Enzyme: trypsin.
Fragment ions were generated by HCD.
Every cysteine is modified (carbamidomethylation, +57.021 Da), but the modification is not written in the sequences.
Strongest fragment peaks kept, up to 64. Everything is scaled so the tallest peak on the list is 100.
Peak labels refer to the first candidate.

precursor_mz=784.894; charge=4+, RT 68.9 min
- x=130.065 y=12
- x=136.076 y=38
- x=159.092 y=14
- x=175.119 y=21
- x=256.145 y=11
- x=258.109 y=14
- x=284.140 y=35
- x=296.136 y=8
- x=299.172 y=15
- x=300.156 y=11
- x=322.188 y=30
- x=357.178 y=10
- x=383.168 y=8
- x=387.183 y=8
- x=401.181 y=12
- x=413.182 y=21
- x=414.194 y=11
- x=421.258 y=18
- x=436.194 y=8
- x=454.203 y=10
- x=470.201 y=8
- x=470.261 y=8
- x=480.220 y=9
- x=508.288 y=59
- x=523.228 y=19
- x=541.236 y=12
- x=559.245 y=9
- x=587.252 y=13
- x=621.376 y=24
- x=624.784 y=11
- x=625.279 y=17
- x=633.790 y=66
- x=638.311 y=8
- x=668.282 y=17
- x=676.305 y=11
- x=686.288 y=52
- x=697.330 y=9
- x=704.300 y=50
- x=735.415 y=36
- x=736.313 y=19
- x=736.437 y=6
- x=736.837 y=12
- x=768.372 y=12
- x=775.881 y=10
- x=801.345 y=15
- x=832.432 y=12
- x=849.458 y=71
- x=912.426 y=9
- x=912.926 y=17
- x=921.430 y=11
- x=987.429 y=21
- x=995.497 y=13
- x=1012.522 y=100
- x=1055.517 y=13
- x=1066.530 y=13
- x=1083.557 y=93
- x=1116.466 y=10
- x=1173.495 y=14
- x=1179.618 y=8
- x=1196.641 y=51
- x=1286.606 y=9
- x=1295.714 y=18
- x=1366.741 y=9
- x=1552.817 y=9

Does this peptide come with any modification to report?
The answer is no.

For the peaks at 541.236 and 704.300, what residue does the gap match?
A residue mass of 163.063, that of tyrosine (Y), matches the observed gap of 163.064.

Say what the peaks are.
imm Y 136.076 | imm W 159.092 | y1 175.119 | internal PW-CO 256.145 | internal DAA 258.109 | internal PW 284.140 | b3 296.136 | internal LNA 299.172 | internal EGL 300.156 | y2 322.188 | internal DAAV 357.178 | b4 383.168 | b8++ 401.181 | internal PWE 413.182 | y3 421.258 | b5-H2O 436.194 | b5 454.203 | internal PWEG 470.201 | y4 508.288 | b6-H2O 523.228 | b6 541.236 | b11++ 587.252 | y5 621.376 | a7 676.305 | b7-H2O 686.288 | internal PWEGLN 697.330 | b7 704.300 | y6 735.415 | b8 801.345 | y7-NH3 832.432 | y7 849.458 | b18-H2O++ 912.426 | b18-H2O++ iso1 912.926 | b18++ 921.430 | b9 987.429 | y8-NH3 995.497 | y8 1012.522 | y9-NH3 1066.530 | y9 1083.557 | b10 1116.466 | b11 1173.495 | y10-NH3 1179.618 | y10 1196.641 | y11 1295.714 | y12 1366.741 | y14 1552.817

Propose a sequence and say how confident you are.
ASHSASYPWEGLNALDAAVLAYNNLSVFR [secure]

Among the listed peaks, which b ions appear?
b3, b4, b5, b6, b7, b8, b9, b10, b11 and b18.

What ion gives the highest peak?
The annotation at m/z 1012.522 is y8, which stands for the last 8 residues (YNNLSVFR), charge 1+.